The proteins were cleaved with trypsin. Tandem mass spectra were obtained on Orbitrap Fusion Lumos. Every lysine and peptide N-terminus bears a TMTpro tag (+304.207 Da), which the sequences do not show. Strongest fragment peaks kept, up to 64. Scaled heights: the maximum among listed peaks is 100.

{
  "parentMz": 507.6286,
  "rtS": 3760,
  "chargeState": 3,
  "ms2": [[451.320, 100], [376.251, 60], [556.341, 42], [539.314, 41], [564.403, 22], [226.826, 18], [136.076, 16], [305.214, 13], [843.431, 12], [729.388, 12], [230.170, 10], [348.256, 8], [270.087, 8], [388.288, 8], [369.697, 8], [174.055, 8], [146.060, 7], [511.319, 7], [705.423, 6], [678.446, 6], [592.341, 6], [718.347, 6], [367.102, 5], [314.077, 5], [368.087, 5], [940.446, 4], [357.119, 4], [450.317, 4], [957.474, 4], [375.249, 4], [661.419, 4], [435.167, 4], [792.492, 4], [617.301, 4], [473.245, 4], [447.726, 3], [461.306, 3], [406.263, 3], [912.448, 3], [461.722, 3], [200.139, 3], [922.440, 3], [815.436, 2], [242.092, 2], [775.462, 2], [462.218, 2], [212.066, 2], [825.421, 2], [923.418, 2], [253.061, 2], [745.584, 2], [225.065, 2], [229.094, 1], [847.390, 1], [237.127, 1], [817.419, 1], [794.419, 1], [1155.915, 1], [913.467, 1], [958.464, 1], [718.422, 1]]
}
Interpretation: AYW(+3.99)NNLK - 0.90
Mass error: -0.3 ppm
Explained intensity: 61%
Residues the ladder does not order: none
Peak assignments:
451.320	y1
376.251	b1
539.314	b2
564.403	y2
136.076	imm(Y)
305.214	whole tag
843.431	b4
729.388	b3
348.256	a1
511.319	a2
678.446	y3
940.446	b5-NH3
957.474	b5
661.419	y3-NH3
792.492	y4
815.436	a4
775.462	y4-NH3
825.421	b4-H2O
229.094	int(NN)